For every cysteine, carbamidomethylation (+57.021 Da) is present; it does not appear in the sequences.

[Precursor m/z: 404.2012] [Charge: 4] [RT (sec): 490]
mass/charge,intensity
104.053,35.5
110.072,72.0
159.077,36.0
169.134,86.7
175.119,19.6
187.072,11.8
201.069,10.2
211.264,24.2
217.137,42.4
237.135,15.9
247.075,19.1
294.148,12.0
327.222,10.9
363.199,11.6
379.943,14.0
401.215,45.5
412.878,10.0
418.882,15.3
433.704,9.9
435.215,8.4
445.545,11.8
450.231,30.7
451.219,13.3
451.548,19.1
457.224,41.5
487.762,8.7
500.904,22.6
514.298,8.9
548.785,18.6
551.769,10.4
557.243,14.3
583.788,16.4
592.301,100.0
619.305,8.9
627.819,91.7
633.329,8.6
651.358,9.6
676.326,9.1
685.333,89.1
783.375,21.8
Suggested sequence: LMDASARPANHSSTR, confident, 99%
Modified residues: none; Calculated mass: 1612.7740 Da; Neutral mass: 1612.776 Da
Peak annotations:
ion	m/z
y(1)	175.119
y(3)	363.199
y(4)	450.231
y(5)(2+)	294.148
y(8)(2+)	435.215
y(10)(2+)	548.785
y(11)(2+)	592.301
y(12)(2+)	627.819
y(12)(3+)	418.882
y(13)(2+)	685.333
y(14)(3+)	500.904
y(11)-17(2+)	583.788
y(12)-17(2+)	619.305
y(13)-18(2+)	676.326
a(2)	217.137
int. AS	159.077
int. DA	187.072
int. MD	247.075
immonium M	104.053
immonium H	110.072

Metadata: Organism of origin: Homo sapiens. Conditions of this sample: strain: U2OS; material: cells; method: Q Exactive HF; fraction: F5. Dissociation method: HCD.